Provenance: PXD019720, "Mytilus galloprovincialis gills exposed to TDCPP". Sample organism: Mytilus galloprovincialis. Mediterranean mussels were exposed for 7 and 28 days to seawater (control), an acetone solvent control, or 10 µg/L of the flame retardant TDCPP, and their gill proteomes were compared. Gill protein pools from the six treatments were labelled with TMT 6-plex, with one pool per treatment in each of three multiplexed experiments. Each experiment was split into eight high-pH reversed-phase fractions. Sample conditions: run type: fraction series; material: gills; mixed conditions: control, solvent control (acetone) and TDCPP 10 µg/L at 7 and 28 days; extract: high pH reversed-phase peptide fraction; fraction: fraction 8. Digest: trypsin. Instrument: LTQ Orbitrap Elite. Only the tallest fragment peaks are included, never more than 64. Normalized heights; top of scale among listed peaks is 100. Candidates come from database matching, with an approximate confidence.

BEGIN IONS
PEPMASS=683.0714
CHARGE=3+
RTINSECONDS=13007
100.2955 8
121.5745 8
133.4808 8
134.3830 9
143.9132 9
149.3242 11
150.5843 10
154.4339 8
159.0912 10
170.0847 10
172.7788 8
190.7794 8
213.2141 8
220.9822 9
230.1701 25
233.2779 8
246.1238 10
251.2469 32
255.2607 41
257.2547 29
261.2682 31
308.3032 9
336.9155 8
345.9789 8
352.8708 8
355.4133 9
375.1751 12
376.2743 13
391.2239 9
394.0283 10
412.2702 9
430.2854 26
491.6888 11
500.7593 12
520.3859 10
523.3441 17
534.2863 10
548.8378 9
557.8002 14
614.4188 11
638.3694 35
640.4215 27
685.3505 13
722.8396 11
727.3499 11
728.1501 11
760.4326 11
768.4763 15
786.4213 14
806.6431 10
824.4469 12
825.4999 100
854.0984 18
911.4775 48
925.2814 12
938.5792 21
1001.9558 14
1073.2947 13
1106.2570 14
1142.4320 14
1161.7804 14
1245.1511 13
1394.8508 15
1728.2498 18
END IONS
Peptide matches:
- [TMT6plex]-LSPLQGIVVSWDFK[TMT6plex]: very strong
Elemental formula: C92[13C]8H157N19[15N]2O24 | Calculated mass: 2046.1919 Da | Precursor mass error: +0.2 ppm | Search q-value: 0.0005 | Stretches of unproven order: L1-S2, P3-L4
Identified fragments: 376.2743 y1, 523.3441 y2, 638.3694 y3, 824.4469 y4, 911.4775 y5, 430.2854 b2, 640.4215 b4, 768.4763 b5, 825.4999 b6, 938.5792 b7, 412.2702 b2-H2O, 159.0912 immonium W, 230.1701 intact tag